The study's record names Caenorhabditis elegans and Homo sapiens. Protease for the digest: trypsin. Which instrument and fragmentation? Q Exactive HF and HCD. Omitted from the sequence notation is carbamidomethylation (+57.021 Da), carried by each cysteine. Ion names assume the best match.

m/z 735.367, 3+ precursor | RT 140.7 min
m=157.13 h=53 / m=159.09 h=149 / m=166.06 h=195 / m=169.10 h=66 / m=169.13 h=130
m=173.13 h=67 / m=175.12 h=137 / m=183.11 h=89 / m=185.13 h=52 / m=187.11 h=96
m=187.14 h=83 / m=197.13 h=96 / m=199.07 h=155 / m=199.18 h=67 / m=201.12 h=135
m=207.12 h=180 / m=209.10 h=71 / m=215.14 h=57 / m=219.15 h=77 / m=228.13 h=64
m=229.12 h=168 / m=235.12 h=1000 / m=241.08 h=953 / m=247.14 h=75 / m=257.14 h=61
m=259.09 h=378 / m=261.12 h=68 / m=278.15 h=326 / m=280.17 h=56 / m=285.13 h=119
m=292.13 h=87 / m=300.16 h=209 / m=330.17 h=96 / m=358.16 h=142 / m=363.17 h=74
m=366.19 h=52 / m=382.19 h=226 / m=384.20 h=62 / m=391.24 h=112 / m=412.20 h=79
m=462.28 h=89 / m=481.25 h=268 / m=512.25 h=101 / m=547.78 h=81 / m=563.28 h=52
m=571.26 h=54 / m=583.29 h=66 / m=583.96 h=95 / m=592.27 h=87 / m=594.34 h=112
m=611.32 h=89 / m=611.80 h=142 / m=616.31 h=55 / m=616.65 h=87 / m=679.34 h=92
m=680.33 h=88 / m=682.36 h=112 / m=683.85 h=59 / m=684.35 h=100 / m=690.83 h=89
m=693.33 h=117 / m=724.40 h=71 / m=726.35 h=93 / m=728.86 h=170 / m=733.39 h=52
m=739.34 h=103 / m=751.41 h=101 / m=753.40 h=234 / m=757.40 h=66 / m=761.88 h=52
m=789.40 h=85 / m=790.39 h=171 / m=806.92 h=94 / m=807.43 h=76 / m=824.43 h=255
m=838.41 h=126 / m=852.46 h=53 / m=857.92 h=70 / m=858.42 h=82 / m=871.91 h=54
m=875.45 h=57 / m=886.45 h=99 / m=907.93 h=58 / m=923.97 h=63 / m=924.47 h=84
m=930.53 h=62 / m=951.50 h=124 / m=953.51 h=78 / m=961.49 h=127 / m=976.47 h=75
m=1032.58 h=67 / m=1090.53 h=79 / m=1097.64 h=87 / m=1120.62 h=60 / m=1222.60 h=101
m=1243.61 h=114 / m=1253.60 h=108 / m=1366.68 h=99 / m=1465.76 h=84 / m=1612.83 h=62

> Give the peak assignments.
157.13,internal AL-CO
169.13,internal VP-CO
185.13,internal AL
197.13,internal VP
201.12,internal EV-CO
207.12,internal PH-CO
209.10,internal HA
219.15,internal FV-CO
229.12,internal EV
235.12,internal PH
241.08,b(2)-H2O
247.14,internal FV
257.14,internal HF-CO
259.09,b(2)
261.12,y(2)-NH3
278.15,y(2)
285.13,internal HF
292.13,internal AGY
330.17,a(3)
358.16,b(3)
363.17,internal AAGY
382.19,internal PHF
384.20,internal HFV
391.24,y(3)
462.28,y(4)
481.25,y(9)++
592.27,b(5)
594.34,internal PHFVL
616.31,y(16)+++
616.65,y(16)+++ 13C
682.36,y(6)
683.85,y(12)++
690.83,b(11)++
726.35,b(12)++
733.39,y(13)++
739.34,b(6)
753.40,y(7)
757.40,internal PHFVLY
761.88,b(13)++
790.39,b(14)++
806.92,y(14)++
824.43,y(8)
838.41,b(7)
871.91,b(15)++
875.45,y(15)++
923.97,y(16)++
924.47,y(16)++ 13C
951.50,b(8)
961.49,y(9)
1090.53,y(10)
1243.61,b(10)
1253.60,y(11)
1366.68,y(12)
1465.76,y(13)
1612.83,y(14)

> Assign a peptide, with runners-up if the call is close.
{"(+42.01)-SEVPHFVLYEHAAGYALMK": "99%"}